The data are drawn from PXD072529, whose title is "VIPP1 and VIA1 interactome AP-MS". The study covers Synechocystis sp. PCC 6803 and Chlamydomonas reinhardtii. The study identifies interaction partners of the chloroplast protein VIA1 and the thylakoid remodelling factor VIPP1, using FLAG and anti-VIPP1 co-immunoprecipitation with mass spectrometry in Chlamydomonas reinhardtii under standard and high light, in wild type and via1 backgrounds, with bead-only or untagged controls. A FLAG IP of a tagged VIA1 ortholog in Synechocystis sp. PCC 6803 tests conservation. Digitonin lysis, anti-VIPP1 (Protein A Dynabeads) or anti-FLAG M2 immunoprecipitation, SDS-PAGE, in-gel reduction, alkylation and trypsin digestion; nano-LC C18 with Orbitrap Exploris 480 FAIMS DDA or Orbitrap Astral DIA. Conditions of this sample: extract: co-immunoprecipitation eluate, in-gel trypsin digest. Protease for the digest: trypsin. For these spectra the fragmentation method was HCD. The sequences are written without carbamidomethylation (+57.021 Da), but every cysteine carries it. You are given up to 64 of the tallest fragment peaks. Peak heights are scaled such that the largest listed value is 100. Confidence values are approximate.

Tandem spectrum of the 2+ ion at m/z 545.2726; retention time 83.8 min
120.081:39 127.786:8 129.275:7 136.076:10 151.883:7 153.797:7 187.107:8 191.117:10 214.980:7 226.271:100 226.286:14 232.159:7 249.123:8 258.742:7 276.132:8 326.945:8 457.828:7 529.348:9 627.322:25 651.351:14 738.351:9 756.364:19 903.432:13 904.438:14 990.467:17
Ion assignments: 627.322 is y5, 756.364 is y6 +E, 903.432 is y7 +F, 990.467 is y8 +S, 187.107 is b2 +VS, 738.351 is y6-H2O, 120.081 is imm F, 904.438 is y7 13C
Candidates, best first:
1) VSFETGFFR: confident, 99%
Formula: C52H72N12O14; Calculated monoisotopic mass: 1088.5291 Da; Error: +1.4 ppm; Protein: ornithine carbamoyltransferase (CHLRE_12g489700v5, A8ILJ9); Position in protein: 114-122; Organism: Chlamydomonas reinhardtii; Residues whose order the peaks leave open: T5-R9